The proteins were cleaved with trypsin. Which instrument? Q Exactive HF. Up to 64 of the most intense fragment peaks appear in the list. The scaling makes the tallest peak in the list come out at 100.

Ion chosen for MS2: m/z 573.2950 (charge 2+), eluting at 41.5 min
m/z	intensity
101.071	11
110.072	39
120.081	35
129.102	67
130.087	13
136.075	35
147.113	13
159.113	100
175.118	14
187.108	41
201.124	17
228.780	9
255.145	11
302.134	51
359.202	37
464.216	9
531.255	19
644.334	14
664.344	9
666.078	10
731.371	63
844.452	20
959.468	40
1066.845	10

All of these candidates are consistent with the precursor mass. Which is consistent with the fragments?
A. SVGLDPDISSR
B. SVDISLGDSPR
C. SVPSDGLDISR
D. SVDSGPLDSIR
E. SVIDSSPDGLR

B, that is, SVDISLGDSPR. b and y ions matched: 3 for A, 9 for B, 3 for C, 5 for D and 5 for E.

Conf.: 99%
Assigned peaks: {"175.118": "y1+", "359.202": "y3+", "531.255": "y5+", "644.334": "y6+", "731.371": "y7+", "844.452": "y8+", "959.468": "y9+", "187.108": "b2+", "302.134": "b3+", "255.145": "y2-NH3+", "159.113": "a2+", "201.124": "int(IS)"}